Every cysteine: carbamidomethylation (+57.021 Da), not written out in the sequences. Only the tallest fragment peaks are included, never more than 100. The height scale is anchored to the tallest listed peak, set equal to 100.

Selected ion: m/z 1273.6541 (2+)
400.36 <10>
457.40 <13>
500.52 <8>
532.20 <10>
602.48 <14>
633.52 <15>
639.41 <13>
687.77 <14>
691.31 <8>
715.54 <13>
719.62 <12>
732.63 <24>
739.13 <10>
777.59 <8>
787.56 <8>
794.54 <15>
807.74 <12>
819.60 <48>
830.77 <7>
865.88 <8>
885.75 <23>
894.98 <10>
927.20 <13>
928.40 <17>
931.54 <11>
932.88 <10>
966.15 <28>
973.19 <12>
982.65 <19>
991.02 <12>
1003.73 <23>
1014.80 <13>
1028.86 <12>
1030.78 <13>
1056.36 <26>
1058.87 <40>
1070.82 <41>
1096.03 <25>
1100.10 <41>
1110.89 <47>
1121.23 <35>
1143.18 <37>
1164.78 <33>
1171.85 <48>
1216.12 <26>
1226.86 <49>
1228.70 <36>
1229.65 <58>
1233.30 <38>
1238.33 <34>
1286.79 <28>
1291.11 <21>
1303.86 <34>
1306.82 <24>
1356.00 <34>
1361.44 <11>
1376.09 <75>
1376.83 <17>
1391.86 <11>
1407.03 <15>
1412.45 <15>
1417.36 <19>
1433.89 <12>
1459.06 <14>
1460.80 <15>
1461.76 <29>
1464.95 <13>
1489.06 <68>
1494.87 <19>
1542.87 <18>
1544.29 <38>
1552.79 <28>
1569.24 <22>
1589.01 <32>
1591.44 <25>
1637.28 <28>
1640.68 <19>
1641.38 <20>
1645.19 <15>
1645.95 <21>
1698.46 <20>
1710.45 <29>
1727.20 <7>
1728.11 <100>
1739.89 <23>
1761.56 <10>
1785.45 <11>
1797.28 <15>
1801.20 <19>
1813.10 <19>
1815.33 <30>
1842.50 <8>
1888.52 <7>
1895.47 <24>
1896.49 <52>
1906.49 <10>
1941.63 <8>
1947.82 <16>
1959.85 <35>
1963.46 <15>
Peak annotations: 633.52 y5; 732.63 y6; 819.60 y7; 932.88 y8; 1003.73 y9; 1376.09 y12; 1489.06 y13; 1645.19 y15; 787.56 b7; 1058.87 b10; 1171.85 b11; 1728.11 b16; 1815.33 b17; 715.54 y6-NH3; 457.40 b4-H2O; 885.75 b8-NH3; 1797.28 b17-H2O; 1030.78 a10
Likeliest peptide: (ac)-FLTALAQDGVINEEALSVTELDR (confidence 85%)
Mods: acetylation on the N-terminus | Molecular formula: C111H180N28O40 | Theoretical neutral mass: 2545.2912 Da | Error: +1.0 ppm | Share of listed intensity explained: 25% | Cleavages seen: 9 of 22 | Protein's organism: Homo sapiens

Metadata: Derived from Homo sapiens. Recorded for this sample: strain: MDA-MB-231; material: cells; extract: avidin pulldown of biotinylated proteins. Proteolysis was carried out with trypsin. Instrument for these spectra: LTQ Orbitrap Velos. Fragments were measured at unit resolution, so match them within 0.5 m/z.